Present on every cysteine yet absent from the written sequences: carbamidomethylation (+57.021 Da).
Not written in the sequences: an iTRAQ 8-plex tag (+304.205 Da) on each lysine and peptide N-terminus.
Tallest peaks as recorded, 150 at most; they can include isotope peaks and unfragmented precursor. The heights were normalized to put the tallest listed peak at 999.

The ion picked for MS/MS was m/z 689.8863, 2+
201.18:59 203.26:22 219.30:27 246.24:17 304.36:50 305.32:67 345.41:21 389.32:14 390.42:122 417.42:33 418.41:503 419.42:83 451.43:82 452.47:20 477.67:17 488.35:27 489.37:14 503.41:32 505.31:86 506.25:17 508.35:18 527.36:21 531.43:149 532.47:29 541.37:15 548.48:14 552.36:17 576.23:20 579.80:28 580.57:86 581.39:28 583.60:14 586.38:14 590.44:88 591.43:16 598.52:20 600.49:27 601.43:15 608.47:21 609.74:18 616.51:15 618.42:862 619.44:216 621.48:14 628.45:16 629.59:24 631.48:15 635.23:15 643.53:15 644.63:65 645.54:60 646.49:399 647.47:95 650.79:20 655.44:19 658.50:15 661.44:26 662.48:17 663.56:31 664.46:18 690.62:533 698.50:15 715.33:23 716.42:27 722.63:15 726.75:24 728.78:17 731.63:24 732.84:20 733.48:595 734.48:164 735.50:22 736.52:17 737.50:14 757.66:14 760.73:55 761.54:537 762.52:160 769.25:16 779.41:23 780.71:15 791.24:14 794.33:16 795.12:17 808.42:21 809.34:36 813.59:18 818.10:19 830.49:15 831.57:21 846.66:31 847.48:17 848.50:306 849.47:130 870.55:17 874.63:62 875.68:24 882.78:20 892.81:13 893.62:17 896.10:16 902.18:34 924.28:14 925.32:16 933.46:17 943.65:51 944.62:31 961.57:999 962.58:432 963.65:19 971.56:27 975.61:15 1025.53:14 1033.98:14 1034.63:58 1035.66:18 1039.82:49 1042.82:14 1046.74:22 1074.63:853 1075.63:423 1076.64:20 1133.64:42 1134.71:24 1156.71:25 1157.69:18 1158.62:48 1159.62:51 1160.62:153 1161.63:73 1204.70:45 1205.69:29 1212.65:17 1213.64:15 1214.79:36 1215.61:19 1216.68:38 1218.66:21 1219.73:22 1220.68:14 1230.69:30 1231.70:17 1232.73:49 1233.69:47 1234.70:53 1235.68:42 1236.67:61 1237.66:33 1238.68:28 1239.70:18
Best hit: ILDDICVAR
Assignment confidence: 99%
Precursor mass error: -0.9 ppm | Bond coverage: 8 of 8 | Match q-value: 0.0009 | Neutral mass: 1377.758 Da | Stretches of unproven order: none
Annotation: 345.41 = y3, 390.42 = a1, 418.41 = b1, 419.42 = b1 M+1, 488.35 = y4-NH3, 503.41 = a2, 505.31 = y4, 506.25 = y4 M+1, 531.43 = b2, 532.47 = b2 M+1, 618.42 = y5, 619.44 = y5 M+1, 646.49 = b3, 647.47 = b3 M+1, 716.42 = y6-NH3, 733.48 = y6, 734.48 = y6 M+1, 761.54 = b4, 762.52 = b4 M+1, 848.50 = y7, 849.47 = y7 M+1, 874.63 = b5, 875.68 = b5 M+1, 961.57 = y8, 962.58 = y8 M+1, 1034.63 = b6, 1035.66 = b6 M+1, 1133.64 = b7, 1134.71 = b7 M+1, 1204.70 = b8, 1205.69 = b8 M+1

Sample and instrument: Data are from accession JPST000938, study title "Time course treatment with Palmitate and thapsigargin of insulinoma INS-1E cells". Sampled organism(s): Rattus rattus. The sample: material: INS-1E insulinoma cells; strain: INS-1E. Proteins were cut into peptides with trypsin. Instrument: LTQ Orbitrap Velos; fragmentation: CID. Expect fragment mass errors of up to 0.5 m/z.